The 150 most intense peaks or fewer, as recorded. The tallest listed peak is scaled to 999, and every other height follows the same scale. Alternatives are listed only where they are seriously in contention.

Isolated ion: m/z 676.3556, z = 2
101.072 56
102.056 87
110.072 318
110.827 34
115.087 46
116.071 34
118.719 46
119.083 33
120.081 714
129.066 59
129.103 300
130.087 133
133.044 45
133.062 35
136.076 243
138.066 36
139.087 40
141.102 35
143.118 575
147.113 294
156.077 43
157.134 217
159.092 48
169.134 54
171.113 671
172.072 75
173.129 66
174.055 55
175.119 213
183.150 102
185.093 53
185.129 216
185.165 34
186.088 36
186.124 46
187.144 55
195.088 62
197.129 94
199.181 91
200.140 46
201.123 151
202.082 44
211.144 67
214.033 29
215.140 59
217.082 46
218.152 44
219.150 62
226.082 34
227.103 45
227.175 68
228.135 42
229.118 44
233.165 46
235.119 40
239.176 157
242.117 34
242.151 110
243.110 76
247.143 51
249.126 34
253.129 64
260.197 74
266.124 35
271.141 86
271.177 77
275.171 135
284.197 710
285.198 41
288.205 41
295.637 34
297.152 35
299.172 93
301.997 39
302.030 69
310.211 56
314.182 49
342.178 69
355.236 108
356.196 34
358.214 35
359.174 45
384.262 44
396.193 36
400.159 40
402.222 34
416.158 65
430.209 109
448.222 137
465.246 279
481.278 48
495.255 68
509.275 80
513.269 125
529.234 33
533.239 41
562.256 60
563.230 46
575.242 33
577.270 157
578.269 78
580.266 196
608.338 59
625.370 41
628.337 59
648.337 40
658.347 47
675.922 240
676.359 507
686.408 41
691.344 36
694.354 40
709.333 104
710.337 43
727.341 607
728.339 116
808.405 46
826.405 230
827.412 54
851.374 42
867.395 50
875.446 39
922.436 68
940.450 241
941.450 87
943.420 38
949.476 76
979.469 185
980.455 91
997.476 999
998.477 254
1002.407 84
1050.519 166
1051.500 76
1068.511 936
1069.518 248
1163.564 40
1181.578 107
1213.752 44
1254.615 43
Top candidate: GLLAGNVFDW[Trp->Kynurenin]GAK
Match confidence: 90%
Next best: n/a
Modifications: oxidation to kynurenine on W10 | Theoretical neutral mass: 1350.6932 Da | Explained intensity: 62% | Backbone bonds with an ion: 10 of 12 | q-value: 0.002 | Source protein: 4'-phosphopantetheine phosphatase (PANK4, Q9NVE7) | Protein's organism: Homo sapiens | Measured neutral mass: 1350.697 Da | Order taken from the database: G1-L2, F8-D9
Assignments: 101.072 int AG-28 | 120.081 F immonium | 129.066 int AG | 129.103 y1-18 | 130.087 y1-17 | 143.118 a2 | 147.113 y1 | 157.134 int LA-28 | 159.092 W immonium | 171.113 b2 | 172.072 int GN | 185.129 int LA | 199.181 int LL-28 | 200.140 y2-18 | 201.123 y2-17 | 218.152 y2 | 219.150 int VF-28 | 227.175 int LL | 242.151 int LAG | 243.110 int AGN | 247.143 int VF | 271.141 int GNV | 275.171 y3 | 284.197 b3 | 285.198 b3 isotope | 342.178 int AGNV | 355.236 b4 | 356.196 int LAGN | 448.222 y4-17 | 465.246 y4 | 509.275 b6-17 | 562.256 y5-18 | 608.338 b7-17 | 625.370 b7 | 709.333 y6-18 | 710.337 y6-18 isotope | 727.341 y6 | 728.339 y6 isotope | 808.405 y7-18 | 826.405 y7 | 827.412 y7 isotope | 922.436 y8-18 | 940.450 y8 | 941.450 y8 isotope | 979.469 y9-18 | 980.455 y9-17 | 997.476 y9 | 998.477 y9 isotope | 1068.511 y10 | 1069.518 y10 isotope

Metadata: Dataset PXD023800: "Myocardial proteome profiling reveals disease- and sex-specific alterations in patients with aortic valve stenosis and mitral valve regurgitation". The sample derives from Homo sapiens. Recorded for this sample: run type: pooled QC; method: Q Exactive HF-X, label-free data-dependent acquisition, unfractionated. Digestion protease: trypsin. The peptide ions were fragmented by HCD.